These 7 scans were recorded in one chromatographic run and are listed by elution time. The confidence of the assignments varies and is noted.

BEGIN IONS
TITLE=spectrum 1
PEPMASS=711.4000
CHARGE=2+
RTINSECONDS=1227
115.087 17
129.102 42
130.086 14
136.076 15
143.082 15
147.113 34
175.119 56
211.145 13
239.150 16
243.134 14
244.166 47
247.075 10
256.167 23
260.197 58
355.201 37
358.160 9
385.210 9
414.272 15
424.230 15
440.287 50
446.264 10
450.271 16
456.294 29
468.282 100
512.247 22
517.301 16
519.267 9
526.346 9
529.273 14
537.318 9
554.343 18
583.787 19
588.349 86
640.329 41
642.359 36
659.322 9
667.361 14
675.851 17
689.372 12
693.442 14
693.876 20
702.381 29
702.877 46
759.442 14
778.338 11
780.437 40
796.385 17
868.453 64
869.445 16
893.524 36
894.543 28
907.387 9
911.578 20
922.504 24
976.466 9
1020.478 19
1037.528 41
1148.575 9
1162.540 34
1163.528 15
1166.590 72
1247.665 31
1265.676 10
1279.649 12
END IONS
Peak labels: y7 = 868.453, y1 = 175.119, p-NH3++ = 702.877, b7 = 780.437, y5 = 642.359, b8 = 893.524, b11 = 1247.665, y4-NH3 = 512.247, b5 = 554.343, b2-NH3 = 239.150, b4-NH3 = 424.230, y4 = 529.273, b5-NH3 = 537.318, a5 = 526.346
Top candidate: VRGQIPELPQER (0.90)
Modifications: none
Chemical formula: C61H104N20O19
Mass error: +4.8 ppm
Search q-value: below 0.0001

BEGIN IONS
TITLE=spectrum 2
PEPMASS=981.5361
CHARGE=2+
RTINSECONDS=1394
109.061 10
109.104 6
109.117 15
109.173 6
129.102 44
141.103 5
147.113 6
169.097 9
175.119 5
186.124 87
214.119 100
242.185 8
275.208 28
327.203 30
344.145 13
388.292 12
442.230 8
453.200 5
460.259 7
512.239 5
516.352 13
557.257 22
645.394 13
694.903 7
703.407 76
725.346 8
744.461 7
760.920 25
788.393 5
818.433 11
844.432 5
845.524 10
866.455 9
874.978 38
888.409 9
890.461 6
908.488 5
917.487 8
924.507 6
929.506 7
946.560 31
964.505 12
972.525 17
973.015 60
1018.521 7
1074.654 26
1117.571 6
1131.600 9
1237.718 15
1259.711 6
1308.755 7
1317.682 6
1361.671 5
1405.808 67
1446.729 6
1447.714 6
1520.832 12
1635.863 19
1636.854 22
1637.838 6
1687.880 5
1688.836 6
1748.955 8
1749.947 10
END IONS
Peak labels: b2 = 214.119, a2 = 186.124, y12++ = 703.407, y12 = 1405.808, p-NH3++ = 973.015, y1-H2O = 129.102, y15++ = 874.978, y8 = 946.560, b3 = 327.203, y2 = 275.208, y9 = 1074.654, y13++ = 760.920, b5 = 557.257, y14 M+1 = 1636.854, y14 = 1635.863, p-H2O++ = 972.525, y10 = 1237.718, y5 = 645.394, y4 = 516.352, int(IDD) = 344.145, y3 = 388.292, y13 = 1520.832, y14++ = 818.433, y15 M+1 = 1749.947, int(PA) = 169.097, b8 = 888.409, y15-NH3++ = 866.455, y15 = 1748.955, b7 = 725.346, b4 = 442.230, int(LK) = 242.185, y11 = 1308.755, y6 = 744.461, y12-NH3++ = 694.903, int(PAYK) = 460.259, y1 = 147.113, y16++ = 924.507, b13 = 1446.729, b12 = 1317.682, int(PA-CO) = 141.103, b15++ = 844.432, b16++ = 908.488
Top candidate: NVIDDPAYKTTVEQLKK (0.99)
Modifications: none
Chemical formula: C87H144N22O29
Mass error: +5.4 ppm
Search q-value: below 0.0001

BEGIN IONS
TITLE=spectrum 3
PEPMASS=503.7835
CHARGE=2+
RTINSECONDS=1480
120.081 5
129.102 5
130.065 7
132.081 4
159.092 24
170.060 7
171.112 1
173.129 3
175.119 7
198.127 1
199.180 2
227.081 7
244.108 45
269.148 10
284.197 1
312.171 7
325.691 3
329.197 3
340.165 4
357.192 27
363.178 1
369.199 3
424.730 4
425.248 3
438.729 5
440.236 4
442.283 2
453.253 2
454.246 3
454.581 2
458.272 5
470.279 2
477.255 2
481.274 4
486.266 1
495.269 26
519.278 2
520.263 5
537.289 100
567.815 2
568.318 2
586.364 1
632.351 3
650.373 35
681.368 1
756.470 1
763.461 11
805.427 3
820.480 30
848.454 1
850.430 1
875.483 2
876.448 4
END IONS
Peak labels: y5 = 537.289, b2 = 244.108, y6 = 650.373, y8 = 820.480, b3 = 357.192, p-NH3++ = 495.269, imm. W = 159.092, y7 = 763.461, y5++ = 269.148, y1 = 175.119, y5-NH3 = 520.263, y4 = 440.236, y3 = 369.199, a3 = 329.197, y6++ = 325.691, a4 = 442.283, b4 = 470.279, int(GI) = 171.112, int(GIL) = 284.197, int(PAGH) = 363.178
Top candidate: WGILPAGHR (0.99)
Modifications: none
Chemical formula: C47H71N15O10
Mass error: +1.6 ppm
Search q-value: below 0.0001

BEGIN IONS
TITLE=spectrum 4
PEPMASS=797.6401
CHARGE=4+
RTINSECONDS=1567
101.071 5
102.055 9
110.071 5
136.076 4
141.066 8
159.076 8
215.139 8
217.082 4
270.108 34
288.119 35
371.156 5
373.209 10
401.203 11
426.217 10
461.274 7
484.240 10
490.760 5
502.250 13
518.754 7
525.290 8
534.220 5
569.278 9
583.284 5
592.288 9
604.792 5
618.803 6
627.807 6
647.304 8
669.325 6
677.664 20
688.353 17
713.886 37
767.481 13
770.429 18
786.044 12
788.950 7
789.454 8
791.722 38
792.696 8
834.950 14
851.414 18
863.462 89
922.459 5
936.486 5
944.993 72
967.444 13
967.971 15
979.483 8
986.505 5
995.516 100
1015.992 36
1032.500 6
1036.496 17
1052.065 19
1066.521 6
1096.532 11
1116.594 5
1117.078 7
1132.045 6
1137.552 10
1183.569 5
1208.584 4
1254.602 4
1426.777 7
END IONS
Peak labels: y17++ = 1015.992, y17+++ = 677.664, y12+++ = 502.250, imm. E = 102.055, y6 = 789.454, y18++ = 1066.521, y19++ = 1132.045, b12++ = 627.807, b12-H2O++ = 618.803, imm. H = 110.071, b12 = 1254.602, imm. Y = 136.076
Top candidate: HLGKVDTSSMTPPANFHDDYANRPEFLK (0.60)
Apparently also in the isolation window: QAQEAVREAAEATGQYYVNHR (3+, m/z 797.72): y4 = 525.290, y5 = 688.353, y6 = 851.414, y7 = 979.483, y8 = 1036.496, y9 = 1137.552, b11 = 1183.569, y10 = 1208.584

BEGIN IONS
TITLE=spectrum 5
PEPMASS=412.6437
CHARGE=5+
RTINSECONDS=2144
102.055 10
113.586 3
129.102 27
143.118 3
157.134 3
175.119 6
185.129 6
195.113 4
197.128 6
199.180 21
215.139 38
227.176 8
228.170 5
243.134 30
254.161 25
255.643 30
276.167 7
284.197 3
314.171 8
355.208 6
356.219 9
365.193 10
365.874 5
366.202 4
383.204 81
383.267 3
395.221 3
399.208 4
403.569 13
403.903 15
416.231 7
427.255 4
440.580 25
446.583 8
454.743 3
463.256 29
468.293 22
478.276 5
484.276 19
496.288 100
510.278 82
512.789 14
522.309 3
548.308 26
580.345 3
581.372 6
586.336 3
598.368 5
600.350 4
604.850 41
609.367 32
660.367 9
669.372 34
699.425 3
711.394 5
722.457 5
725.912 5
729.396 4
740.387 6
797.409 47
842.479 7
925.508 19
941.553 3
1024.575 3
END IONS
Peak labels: b4 = 496.288, y4 = 510.278, b3 = 383.204, y7 = 797.409, y11++ = 604.850, int(EL-CO) = 215.139, y12++ = 669.372, b5 = 609.367, int(EL) = 243.134, y4++ = 255.643, y8++ = 463.256, y10++ = 548.308, b2 = 254.161, a4 = 468.293, int(LL-CO) = 199.180, y13+++ = 484.276, y8 = 925.508, y11+++ M+1 = 403.903, y9++ = 512.789, y11+++ = 403.569, imm. E = 102.055, b3-H2O = 365.193, y12-H2O++ = 660.367, int(ELL) = 356.219, y12+++ = 446.583, int(LL) = 227.176, int(ELA) = 314.171, int(VKGM) = 416.231, y2 = 276.167, int(LA) = 185.129, a3 = 355.208, y1 = 175.119, int(VP) = 197.128, y6 = 740.387, int(VK) = 228.170, b4-H2O = 478.276, y10+++ = 365.874, b6 = 722.457, int(LELA) = 427.255, y7++ = 399.208, y9 = 1024.575, int(LA-CO) = 157.134, y8-NH3++ = 454.743, int(LAV) = 284.197
Top candidate: RPELLLELAVKGMVPHTR (0.99)
Modifications: none
Chemical formula: C92H159N27O24S
Mass error: +2.4 ppm
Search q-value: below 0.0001

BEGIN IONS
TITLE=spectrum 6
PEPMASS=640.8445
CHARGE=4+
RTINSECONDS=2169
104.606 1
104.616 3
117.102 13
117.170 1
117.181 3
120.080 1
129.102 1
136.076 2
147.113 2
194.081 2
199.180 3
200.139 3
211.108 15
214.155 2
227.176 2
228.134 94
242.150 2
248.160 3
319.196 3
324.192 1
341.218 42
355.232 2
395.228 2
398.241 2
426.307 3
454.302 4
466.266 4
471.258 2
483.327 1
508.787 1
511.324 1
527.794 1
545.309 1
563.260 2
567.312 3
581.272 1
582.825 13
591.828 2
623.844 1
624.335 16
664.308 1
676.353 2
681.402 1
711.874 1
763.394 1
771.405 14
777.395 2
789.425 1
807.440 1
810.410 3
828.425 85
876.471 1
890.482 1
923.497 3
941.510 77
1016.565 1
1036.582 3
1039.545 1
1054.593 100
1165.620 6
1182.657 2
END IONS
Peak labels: imm. Y = 136.076, y12++ = 676.353, y4 = 471.258, b7 = 876.471, y9++ = 508.787, b6 = 763.394, y9 = 1016.565, y13++ = 711.874, b8 = 1039.545, y6 = 681.402, y16-H2O++ = 890.482, imm. F = 120.080
Top candidate: SRQPFFLYVAYTAPHTPLQAPR (0.90)
Modifications: none
Chemical formula: C121H178N32O30
Mass error: +4.0 ppm
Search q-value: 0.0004
Apparently also in the isolation window: VQIIGFGTFATK (2+, m/z 641.37): y1 = 147.113, b2 = 228.134, y2 = 248.160, y3 = 319.196, b3 = 341.218, b4 = 454.302, y4 = 466.266, b5 = 511.324, y5 = 567.312, y6 = 624.335, y7 = 771.405, y8 = 828.425, y9 = 941.510, y10 = 1054.593, y11 = 1182.657

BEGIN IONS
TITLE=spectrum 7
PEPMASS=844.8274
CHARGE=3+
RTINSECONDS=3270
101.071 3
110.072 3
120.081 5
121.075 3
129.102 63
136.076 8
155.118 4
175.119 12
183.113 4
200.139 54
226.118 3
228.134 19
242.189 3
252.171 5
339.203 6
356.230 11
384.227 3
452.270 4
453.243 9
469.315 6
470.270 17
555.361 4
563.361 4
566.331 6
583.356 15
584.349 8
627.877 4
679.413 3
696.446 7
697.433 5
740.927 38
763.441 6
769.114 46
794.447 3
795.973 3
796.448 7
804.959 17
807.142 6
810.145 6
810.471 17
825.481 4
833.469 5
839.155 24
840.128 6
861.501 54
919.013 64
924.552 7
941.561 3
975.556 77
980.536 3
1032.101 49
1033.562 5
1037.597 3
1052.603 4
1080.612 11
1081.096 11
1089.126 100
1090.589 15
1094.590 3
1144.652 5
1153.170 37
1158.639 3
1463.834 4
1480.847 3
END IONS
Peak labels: y19++ = 1089.126, y17++ = 975.556, y16++ = 919.013, y15++ = 861.501, a2 = 200.139, y18++ = 1032.101, y20+++ = 769.114, y13++ = 740.927, y20++ = 1153.170, p-NH3+++ = 839.155, b2 = 228.134, b4 = 470.270, y14++ = 804.959, b5 = 583.356, y1 = 175.119, b3 = 356.230, y19-NH3++ = 1080.612, b4-NH3 = 453.243, b8 = 924.552, b14++ = 796.448, b6 = 696.446, b3-NH3 = 339.203, b5-NH3 = 566.331, int(IKNL) = 469.315, y20-NH3++ = 1144.652, b9 = 1052.603, y13-NH3 = 1463.834, y10++ = 563.361, a5 = 555.361, y11++ = 627.877, y13 = 1480.847, imm. Q = 101.071, int(QP) = 226.118, b6-NH3 = 679.413, b7-NH3 = 794.447
Top candidate: NIKNLLDLQPEEAIAAILRLER (0.99)
Modifications: none
Chemical formula: C112H194N32O34
Mass error: +6.6 ppm
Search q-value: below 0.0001

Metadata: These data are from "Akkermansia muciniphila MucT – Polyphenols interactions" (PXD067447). The sample analysed here came from Akkermansia muciniphila ATCC BAA-835. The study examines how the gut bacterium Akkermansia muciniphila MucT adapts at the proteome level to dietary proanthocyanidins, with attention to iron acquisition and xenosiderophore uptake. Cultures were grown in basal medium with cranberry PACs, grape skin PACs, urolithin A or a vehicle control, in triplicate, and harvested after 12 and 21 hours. Conditions of this sample: strain: MucT (ATCC BAA-835); material: cells; medium: basal medium; treatment: vehicle control; time: 21 h. Proteolysis was carried out with trypsin. These are HCD spectra acquired on Orbitrap Exploris 480.